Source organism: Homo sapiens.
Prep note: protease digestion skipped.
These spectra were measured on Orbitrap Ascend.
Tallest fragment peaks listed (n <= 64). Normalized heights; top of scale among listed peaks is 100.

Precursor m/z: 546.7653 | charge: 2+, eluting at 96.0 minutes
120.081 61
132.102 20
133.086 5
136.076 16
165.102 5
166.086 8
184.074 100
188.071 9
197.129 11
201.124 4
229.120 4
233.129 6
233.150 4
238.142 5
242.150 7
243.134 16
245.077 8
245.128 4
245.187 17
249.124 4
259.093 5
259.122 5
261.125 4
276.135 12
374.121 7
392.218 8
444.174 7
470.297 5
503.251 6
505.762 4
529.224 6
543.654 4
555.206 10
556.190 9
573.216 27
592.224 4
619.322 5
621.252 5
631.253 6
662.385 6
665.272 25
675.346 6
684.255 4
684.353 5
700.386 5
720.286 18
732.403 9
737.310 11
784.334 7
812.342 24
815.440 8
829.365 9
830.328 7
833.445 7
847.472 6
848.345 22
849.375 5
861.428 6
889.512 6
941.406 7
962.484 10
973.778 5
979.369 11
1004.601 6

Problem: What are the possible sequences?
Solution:
1) QADEEFQIL: 99%

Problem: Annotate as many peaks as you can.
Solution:
120.08,immonium F
132.10,y1
245.19,y2
374.12,int. DEE
444.17,b4
555.21,b5-H2O
556.19,b5-NH3
573.22,b5
720.29,b6
830.33,b7-H2O
848.35,b7

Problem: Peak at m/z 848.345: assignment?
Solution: m/z 848.345 is identified as b7, representing the first 7 residues (QADEEFQ), charge 1+.

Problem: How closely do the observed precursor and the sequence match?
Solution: With a calculated m/z of 546.7640, the error comes to +2.3 ppm.